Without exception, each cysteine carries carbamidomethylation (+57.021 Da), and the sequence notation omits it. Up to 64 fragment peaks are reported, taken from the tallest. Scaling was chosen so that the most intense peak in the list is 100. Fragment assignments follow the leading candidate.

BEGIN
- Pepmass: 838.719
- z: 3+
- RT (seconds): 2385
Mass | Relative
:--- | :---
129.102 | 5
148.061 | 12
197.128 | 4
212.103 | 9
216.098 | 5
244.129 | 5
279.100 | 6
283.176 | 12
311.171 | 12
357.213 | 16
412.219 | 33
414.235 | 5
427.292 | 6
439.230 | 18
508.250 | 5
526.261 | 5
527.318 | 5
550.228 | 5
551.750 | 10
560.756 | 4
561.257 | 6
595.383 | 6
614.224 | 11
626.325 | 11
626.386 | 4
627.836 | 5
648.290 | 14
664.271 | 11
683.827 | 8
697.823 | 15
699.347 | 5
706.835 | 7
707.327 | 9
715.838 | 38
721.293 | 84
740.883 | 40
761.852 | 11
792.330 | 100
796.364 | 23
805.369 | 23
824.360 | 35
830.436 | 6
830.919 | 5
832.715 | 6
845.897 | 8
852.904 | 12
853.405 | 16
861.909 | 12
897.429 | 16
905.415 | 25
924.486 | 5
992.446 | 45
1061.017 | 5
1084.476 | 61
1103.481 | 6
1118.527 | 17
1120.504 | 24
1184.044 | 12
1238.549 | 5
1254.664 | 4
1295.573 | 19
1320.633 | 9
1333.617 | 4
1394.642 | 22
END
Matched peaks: {"y1 +E": 148.061, "y2 +M": 279.100, "y4 +RD": 550.228, "y5 +N": 664.271, "y6 +G": 721.293, "y7 +A": 792.330, "y8 +L": 905.415, "y9 +S": 992.446, "y10 +Q": 1120.504, "y10^2": 560.756, "y13 +GGV": 1333.617, "y14^2 +P": 715.838, "y16^2 +PY": 845.897, "b5": 614.224, "b7 +PI": 824.360, "b9 +PY": 1084.476, "b11 +PG": 1238.549, "b12 +G": 1295.573, "b12^2": 648.290, "b13 +V": 1394.642, "b13^2": 697.823, "b14^2 +Q": 761.852, "b15^2 +S": 805.369, "b16^2 +L": 861.909, "b17^2 +A": 897.429, "b20^2 +GNR": 1061.017, "b21^2 +D": 1118.527, "b22^2 +M": 1184.044, "y10-NH3": 1103.481, "y10-H2O^2": 551.750, "y14-H2O^2": 706.835, "y14-NH3^2": 707.327, "b15-H2O^2": 796.364, "b16-H2O^2": 852.904, "b16-NH3^2": 853.405, "p-H2O^3": 832.715, "PGG internal": 212.103, "QS internal": 216.098, "PGGV internal": 311.171, "PGGVQ internal": 439.230, "PGGVQS internal": 526.261, "y10^2 13C": 561.257}
Call: DTEMHPIPYPGGVQSLAGNRDME
Estimated probability: 99%
Lower-ranked matches: n/a
Formula: C106H164N30O37S2 | Monoisotopic mass: 2513.1315 Da | Share of listed intensity explained: 79% | Backbone bonds with an ion: 16 of 22 | Observed mass: 2513.135 Da | Order taken from the database: D1-H5, P6-I7, P8-Y9

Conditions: Method used for fragmentation: HCD. Source: synthetic peptides.